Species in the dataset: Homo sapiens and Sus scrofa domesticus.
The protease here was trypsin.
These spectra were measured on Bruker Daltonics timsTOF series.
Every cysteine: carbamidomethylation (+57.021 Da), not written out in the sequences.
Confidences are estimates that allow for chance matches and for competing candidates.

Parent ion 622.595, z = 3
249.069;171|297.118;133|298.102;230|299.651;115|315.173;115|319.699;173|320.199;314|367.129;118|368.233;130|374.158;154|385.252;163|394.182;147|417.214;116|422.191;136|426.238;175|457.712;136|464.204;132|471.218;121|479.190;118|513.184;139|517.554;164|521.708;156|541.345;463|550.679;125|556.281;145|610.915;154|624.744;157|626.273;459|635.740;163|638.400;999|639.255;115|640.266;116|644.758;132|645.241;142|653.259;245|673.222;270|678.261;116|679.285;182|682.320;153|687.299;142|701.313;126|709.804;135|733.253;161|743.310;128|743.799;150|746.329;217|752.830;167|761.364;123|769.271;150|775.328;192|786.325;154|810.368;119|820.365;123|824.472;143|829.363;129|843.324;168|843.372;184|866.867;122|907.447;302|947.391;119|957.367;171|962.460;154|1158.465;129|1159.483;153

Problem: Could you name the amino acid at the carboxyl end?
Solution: D = aspartate.

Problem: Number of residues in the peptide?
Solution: It contains 17 residues.

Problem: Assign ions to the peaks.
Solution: y2 +DD = 249.069, b5 = 513.184, b6 +L = 626.273, b8 +CG = 843.324, b9 +N = 957.367, b9(2+) = 479.190, b12(2+) +FNS = 653.259, b13(2+) +I = 709.804, b16(2+) +QAD = 866.867, b12-NH3(2+) = 644.758

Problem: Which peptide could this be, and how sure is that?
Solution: GHTCGLCGNFNSIQADD
Estimated confidence: very high, 99%

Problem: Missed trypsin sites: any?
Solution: It has none.